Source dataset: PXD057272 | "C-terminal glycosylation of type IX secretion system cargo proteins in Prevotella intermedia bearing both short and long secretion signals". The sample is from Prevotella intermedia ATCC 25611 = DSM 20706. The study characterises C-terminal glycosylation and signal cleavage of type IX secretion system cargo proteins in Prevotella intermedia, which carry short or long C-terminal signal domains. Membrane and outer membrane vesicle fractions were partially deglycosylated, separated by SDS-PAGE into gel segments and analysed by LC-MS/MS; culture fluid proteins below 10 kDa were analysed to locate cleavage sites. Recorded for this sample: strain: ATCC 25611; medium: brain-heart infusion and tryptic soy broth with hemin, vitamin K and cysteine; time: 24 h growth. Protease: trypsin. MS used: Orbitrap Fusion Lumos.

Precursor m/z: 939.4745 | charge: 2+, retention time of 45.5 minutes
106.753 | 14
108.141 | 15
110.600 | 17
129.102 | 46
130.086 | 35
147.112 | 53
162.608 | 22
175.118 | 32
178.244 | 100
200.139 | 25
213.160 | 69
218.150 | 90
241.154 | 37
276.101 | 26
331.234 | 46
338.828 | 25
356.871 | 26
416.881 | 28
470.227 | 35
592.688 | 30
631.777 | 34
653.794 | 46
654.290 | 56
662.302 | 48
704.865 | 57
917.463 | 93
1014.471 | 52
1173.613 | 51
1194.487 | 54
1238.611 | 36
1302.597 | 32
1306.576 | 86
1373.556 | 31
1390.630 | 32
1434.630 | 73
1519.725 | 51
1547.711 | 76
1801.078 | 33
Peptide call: [Delta:H(2)C(2)]-TLNDMRQEYEQLIAK
Reliability: highly likely
Also possible: n/a
Bond coverage: 8 of 14
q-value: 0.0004
Protein: Keratin, type I cytoskeletal 9 (KRT9, P35527)
Measured neutral mass: 1876.934 Da
Order taken from the database: T1-L2, N3-D4, M5-E8, Y9-E10
Explained peaks:
147.112 → y1+
218.150 → y2+
331.234 → y3+
704.865 → y11++
241.154 → b2+
470.227 → b4+
1014.471 → b8+
1306.576 → b10+
653.794 → b10++
1434.630 → b11+
1547.711 → b12+
129.102 → y1-H2O+
130.086 → y1-NH3+
200.139 → y2-H2O+
213.160 → a2+
1519.725 → a12+
654.290 → b10++ M+1